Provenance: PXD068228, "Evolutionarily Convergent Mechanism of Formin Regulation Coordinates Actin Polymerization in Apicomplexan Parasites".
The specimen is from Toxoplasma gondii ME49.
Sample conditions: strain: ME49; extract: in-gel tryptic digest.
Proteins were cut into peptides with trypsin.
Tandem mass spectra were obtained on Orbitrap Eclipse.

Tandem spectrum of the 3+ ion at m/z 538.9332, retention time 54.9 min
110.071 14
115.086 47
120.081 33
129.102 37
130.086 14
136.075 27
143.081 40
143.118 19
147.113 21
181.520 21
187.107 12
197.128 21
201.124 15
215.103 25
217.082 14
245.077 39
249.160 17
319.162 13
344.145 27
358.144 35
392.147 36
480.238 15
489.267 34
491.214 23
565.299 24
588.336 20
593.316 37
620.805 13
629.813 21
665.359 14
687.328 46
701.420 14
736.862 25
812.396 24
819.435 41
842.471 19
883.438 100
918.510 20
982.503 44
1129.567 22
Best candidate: AAVDEFVAM[Oxidation]NEFKK
Match probability: 99%
Formula: C72H111N17O23S
Bonds covered: 9 of 13
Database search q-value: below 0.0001
Protein's organism: Toxoplasma gondii
Explained peaks:
| m/z | ion |
|---|---|
| 115.086 | a2 |
| 120.081 | imm F |
| 129.102 | y1-H2O |
| 130.086 | y1-NH3 |
| 143.081 | b2 |
| 147.113 | y1 |
| 187.107 | internal-VD-CO |
| 215.103 | internal-VD |
| 217.082 | internal-DE-CO |
| 245.077 | internal-DE |
| 344.145 | internal-VDE |
| 392.147 | internal-DEF |
| 491.214 | internal-VDEF |
| 565.299 | y9^2 |
| 620.805 | y10-H2O^2 |
| 629.813 | y10^2 |
| 665.359 | y5 |
| 687.328 | y11^2 |
| 736.862 | y12^2 |
| 812.396 | y6 |
| 819.435 | y7-CH4SO |
| 883.438 | y7 |
| 918.510 | y8-CH4SO |
| 982.503 | y8 |
| 1129.567 | y9 |